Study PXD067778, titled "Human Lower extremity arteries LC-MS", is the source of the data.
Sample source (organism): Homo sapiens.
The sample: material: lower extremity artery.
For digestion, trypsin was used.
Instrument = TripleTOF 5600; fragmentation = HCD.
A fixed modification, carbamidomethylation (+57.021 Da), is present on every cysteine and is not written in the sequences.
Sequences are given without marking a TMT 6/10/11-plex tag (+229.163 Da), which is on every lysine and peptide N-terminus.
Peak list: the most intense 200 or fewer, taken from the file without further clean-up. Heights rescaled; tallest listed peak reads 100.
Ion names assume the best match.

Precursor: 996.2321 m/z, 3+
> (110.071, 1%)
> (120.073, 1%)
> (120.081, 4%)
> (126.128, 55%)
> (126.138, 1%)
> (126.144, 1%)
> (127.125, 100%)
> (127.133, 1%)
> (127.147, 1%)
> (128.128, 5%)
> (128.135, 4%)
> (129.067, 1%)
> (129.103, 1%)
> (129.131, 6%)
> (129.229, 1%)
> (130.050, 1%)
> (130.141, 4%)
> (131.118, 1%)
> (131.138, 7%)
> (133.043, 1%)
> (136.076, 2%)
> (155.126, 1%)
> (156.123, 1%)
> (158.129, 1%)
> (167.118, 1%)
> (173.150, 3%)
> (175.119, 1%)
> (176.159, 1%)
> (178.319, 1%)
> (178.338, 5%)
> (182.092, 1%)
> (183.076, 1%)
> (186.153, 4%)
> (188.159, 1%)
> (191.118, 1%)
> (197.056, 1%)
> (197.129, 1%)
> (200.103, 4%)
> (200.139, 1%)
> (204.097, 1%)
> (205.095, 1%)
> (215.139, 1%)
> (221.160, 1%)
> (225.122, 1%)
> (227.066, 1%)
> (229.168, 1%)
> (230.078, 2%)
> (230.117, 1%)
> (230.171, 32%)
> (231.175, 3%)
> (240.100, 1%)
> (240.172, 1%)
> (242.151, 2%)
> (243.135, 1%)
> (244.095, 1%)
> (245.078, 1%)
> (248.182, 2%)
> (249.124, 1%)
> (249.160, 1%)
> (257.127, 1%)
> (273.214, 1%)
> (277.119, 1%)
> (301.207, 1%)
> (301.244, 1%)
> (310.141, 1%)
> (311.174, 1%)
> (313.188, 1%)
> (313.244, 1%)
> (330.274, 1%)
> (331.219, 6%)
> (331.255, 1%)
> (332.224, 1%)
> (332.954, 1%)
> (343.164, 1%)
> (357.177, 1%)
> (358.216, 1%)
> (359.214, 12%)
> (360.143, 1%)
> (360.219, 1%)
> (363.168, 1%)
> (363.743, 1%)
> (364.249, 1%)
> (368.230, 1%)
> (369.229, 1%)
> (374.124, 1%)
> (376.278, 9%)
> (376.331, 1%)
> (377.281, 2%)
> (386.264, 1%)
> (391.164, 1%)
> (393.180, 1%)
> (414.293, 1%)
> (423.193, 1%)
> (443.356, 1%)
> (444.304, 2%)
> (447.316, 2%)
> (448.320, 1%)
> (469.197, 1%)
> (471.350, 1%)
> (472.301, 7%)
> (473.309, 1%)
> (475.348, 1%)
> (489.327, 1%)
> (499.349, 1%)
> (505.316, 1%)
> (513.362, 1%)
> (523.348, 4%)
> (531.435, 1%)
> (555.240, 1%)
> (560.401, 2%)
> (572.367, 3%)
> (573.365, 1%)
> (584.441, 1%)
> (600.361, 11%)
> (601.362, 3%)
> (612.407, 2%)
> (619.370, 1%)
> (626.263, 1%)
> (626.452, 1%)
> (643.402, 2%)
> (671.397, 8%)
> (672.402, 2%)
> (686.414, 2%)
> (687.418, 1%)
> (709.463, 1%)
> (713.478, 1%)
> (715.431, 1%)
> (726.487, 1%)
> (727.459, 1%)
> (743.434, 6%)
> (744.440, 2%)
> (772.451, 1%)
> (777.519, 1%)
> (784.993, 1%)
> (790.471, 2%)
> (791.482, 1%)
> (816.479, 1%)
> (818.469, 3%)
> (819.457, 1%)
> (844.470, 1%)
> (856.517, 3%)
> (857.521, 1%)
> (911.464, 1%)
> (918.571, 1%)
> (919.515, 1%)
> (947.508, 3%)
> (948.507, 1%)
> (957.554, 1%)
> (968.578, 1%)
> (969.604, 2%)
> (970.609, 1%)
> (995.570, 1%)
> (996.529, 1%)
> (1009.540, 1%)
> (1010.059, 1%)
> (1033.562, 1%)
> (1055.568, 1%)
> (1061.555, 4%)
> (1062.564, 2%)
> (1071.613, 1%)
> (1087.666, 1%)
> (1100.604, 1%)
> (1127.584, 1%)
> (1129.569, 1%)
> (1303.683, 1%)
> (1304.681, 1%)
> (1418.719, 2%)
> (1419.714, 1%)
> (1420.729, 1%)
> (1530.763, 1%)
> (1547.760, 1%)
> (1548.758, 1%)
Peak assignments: 376.278 = y1 +K; 523.348 = y2 +F; 686.414 = y3 +Y; 743.434 = y4 +G; 856.517 = y5 +I; 969.604 = y6 +L; 784.993 = y9 2+ +EIK; 359.214 = b1 +E; 472.301 = b2 +L; 600.361 = b3 +Q; 671.397 = b4 +A; 818.469 = b5 +F; 947.508 = b6 +E; 1061.555 = b7 +N; 1303.683 = b9 +IE; 1418.719 = b10 +D; 1547.760 = b11 +E; 1009.540 = b13 2+ +IK; 331.219 = a1; 444.304 = a2; 572.367 = a3; 643.402 = a4; 790.471 = a5; 919.515 = a6; 1033.562 = a7; 200.103 = QA internal; 215.139 = IE-CO internal; 227.066 = ED-H2O internal; 242.151 = LQ internal; 243.135 = IE internal; 244.095 = EN internal; 245.078 = ED internal; 249.124 = FE-CO internal; 277.119 = FE internal; 313.188 = LQA internal; 357.177 = ENI internal; 374.124 = EDE internal; 391.164 = FEN internal; 443.356 = IK-CO internal; 471.350 = IK internal; 584.441 = IKL internal; 713.478 = EIKL internal; 120.081 = immonium F; 136.076 = immonium Y; 230.171 = whole tag; 126.128 = reporter; 127.125 = reporter; 127.133 = reporter; 128.128 = reporter; 128.135 = reporter; 129.131 = reporter; 130.141 = reporter; 131.138 = reporter; 231.175 = whole tag 13C; 332.224 = a1 13C; 360.219 = b1 13C; 377.281 = y1 13C; 601.362 = b3 13C; 672.402 = b4 13C; 687.418 = y3 13C; 744.440 = y4 13C; 857.521 = y5 13C; 948.507 = b6 13C; 970.609 = y6 13C; 1062.564 = b7 13C; 1304.681 = b9 13C; 1419.714 = b10 13C; 1420.729 = b10 13C2; 1548.758 = b11 13C
Ranked matches:
* ELQAFENIEDEIKLIGYFK (firm)
Modifications: only the fixed ones | Error: +2.4 ppm | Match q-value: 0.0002 | Protein's organism: Homo sapiens | Order taken from the database: I8-E9, I12-K13